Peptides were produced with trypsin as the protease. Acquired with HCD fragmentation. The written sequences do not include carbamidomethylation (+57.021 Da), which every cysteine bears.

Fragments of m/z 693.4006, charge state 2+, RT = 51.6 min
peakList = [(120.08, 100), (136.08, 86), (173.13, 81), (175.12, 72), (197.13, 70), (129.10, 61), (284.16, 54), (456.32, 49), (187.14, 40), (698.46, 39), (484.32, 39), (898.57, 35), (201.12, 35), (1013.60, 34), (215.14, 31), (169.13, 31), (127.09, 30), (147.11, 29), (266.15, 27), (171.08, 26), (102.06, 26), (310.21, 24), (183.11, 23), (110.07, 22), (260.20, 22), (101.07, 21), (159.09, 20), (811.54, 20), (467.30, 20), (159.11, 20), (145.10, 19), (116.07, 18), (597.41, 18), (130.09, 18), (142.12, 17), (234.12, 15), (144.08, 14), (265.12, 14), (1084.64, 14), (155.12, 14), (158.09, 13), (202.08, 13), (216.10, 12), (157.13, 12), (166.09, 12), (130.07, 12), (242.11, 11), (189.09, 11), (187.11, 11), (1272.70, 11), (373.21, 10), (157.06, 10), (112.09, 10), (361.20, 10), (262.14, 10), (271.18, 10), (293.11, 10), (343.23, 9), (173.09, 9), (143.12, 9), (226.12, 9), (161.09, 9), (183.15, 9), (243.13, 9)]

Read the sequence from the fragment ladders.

Since the precursor at m/z 693.4006 has charge 2+, its neutral mass is 1384.787 Da.

y series, read from the C-terminus, beginning at water plus a proton (19.018):
y1 175.12: +156.10 = R
y 484.32: +309.20 = a gap that this step does not resolve
y 597.41: +113.09 = L/I
y 698.46: +101.05 = T
y 811.54: +113.08 = L/I
y 898.57: +87.03 = S
y 1013.60: +115.03 = possibly D
y 1084.64: +71.04 = A
y 1272.70: +188.06 = maybe G + M, or S + T; order not shown
Going from the last y ion to the whole peptide (MH+): 113.09 = L/I

The b series goes from the N-terminus, and its starting value is a proton (1.007):
b2 201.12: +200.11 = maybe L/I + S, or T + V; order not shown
b4 373.21: +172.09 = maybe A + T; order not shown

Between the cleavages of b 201.12 and y 1272.70, by the precursor mass: 87.02 = S
Between the cleavages of b 201.12 and y 1084.64, by the precursor mass: 101.04 = T

So far the sequence reads LSTA[115.03]SLTL[309.20]R, with masses in place of the unread parts. Each L may be isoleucine.

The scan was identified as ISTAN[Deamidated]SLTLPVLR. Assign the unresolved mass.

115.03 = N[Deamidated] (calculated 115.027)
309.20 = PVL (calculated 309.205)
Peptide mass: 1384.793 Da (calculated).

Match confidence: 99%
Peaks accounted for: 175.12 y1 +R | 484.32 y4 +PVL | 597.41 y5 +L | 698.46 y6 +T | 811.54 y7 +L | 898.57 y8 +S | 1013.60 y9 +N[Deamidated] | 1084.64 y10 +A | 1272.70 y12 +ST | 201.12 b2 +IS | 373.21 b4 +TA | 158.09 y1-NH3 | 271.18 y2-NH3 | 467.30 y4-NH3 | 183.11 b2-H2O | 284.16 b3-H2O | 173.13 a2 | 310.21 internal LPV | 112.09 imm. R-NH3